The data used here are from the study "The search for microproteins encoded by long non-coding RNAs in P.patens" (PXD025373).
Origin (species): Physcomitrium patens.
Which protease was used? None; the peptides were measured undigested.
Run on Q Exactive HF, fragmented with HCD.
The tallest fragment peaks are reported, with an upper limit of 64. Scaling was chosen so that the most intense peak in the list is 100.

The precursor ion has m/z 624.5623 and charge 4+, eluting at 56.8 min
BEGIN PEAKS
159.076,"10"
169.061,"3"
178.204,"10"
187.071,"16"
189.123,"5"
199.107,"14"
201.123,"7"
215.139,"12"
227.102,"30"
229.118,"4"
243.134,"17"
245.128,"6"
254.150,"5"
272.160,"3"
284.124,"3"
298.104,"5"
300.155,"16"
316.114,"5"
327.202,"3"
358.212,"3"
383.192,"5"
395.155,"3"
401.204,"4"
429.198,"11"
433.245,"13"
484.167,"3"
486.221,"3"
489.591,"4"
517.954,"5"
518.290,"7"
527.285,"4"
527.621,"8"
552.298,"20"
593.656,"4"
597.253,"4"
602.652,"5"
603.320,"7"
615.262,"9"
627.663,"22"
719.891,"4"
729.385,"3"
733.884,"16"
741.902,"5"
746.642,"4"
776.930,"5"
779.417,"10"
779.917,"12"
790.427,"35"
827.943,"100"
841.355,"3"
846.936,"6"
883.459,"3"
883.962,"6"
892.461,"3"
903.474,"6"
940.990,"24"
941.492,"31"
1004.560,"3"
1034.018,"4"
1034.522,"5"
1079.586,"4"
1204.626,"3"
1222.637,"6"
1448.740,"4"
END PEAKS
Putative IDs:
1. ADLEGEPEPPMHLFKNKEPFIG | 0.99
Modified residues: none
Calculated monoisotopic mass: 2494.2202 Da
Matched intensity: 73%
Backbone bonds with an ion: 11 of 21
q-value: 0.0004
Labelled peaks: 159.08 (a2) | 169.06 (b2-H2O) | 187.07 (b2) | 189.12 (y2) | 199.11 (int. EP-CO) | 201.12 (int. DL-CO) | 215.14 (int. LE-CO) | 227.10 (int. EP) | 229.12 (int. DL) | 243.13 (int. LE) | 245.13 (int. PF) | 272.16 (a3) | 284.12 (int. GEP) | 298.10 (int. EGE-H2O) | 300.16 (b3) | 316.11 (int. EGE) | 358.21 (int. PFI) | 401.20 (a4) | 429.20 (b4) | 433.25 (y4) | 486.22 (b5) | 552.30 (y14+++) | 597.25 (b6-H2O) | 615.26 (b6) | 627.66 (y16+++) | 779.42 (y13++) | 779.92 (y13++ 13C) | 827.94 (y14++) | 841.36 (b8) | 883.46 (y15-H2O++) | 883.96 (y15-H2O++ 13C) | 892.46 (y15++) | 940.99 (y16++) | 941.49 (y16++ 13C) | 1034.02 (y18++) | 1034.52 (y18++ 13C) | 1079.59 (y9)